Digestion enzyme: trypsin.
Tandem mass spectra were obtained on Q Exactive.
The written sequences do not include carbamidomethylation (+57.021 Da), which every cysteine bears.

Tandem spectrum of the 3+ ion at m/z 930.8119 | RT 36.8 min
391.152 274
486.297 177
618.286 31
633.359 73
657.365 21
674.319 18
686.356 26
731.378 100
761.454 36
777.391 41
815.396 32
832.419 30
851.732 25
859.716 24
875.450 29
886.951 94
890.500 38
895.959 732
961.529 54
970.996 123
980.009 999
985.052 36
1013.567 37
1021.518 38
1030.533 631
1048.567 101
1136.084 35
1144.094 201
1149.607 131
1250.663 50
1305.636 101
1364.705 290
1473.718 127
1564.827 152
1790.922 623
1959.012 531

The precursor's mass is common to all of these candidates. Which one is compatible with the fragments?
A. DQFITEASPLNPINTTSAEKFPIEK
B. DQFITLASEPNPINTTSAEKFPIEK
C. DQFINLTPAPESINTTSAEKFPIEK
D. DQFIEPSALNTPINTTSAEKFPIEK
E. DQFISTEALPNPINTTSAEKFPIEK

C - DQFINLTPAPESINTTSAEKFPIEK.

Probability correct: 99%
Matched peaks: [(486.297, "y4"), (618.286, "b5"), (633.359, "y5"), (731.378, "b6"), (761.454, "y6"), (815.396, "b7-17"), (832.419, "b7"), (886.951, "y16-18(2+)"), (890.500, "y7"), (895.959, "y16(2+)"), (961.529, "y8"), (970.996, "y18-18(2+)"), (980.009, "y18(2+)"), (1021.518, "y19-18(2+)"), (1030.533, "y19(2+)"), (1048.567, "y9"), (1144.094, "y21(2+)"), (1149.607, "y10"), (1250.663, "y11"), (1364.705, "y12"), (1564.827, "y14"), (1790.922, "y16"), (1959.012, "y18")]